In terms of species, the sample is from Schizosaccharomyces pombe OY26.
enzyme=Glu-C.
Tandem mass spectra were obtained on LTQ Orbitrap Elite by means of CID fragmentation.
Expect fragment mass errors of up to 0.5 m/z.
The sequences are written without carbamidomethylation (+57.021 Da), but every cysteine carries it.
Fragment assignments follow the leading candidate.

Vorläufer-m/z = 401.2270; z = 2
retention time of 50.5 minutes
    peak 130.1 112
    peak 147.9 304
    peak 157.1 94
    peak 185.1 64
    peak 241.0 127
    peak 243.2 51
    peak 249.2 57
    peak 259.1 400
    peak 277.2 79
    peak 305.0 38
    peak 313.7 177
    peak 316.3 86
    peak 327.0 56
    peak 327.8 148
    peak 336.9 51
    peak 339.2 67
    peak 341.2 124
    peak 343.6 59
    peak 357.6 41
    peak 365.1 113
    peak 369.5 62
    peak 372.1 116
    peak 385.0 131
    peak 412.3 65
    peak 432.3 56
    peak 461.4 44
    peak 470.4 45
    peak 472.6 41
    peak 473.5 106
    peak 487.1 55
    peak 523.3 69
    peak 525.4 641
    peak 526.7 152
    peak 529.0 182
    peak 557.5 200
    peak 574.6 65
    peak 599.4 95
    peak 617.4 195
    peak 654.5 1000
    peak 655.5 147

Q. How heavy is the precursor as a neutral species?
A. Subtract 1.00728 from the m/z and multiply the result by 2: 800.439 Da.

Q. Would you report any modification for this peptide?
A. No, nothing to report.

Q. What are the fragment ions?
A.
130.1 y1-H2O
147.9 y1
157.1 a2
185.1 b2
259.1 y2-H2O
277.2 y2
327.8 b6++
341.2 b3
412.3 b4
525.4 b5
599.4 y5-H2O
617.4 y5
654.5 b6
655.5 b6 iso1

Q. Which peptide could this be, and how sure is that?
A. ALRALEE, 98%

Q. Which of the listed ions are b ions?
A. b2, b3, b4, b5 and b6.

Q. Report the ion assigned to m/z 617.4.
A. Ion y5 is the peak at m/z 617.4: the last 5 residues (RALEE), charge 1+.

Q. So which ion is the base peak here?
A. At m/z 654.5 the ion is b6, which denotes the first 6 residues (ALRALE), charge 1+.

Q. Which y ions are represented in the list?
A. y1, y2 and y5.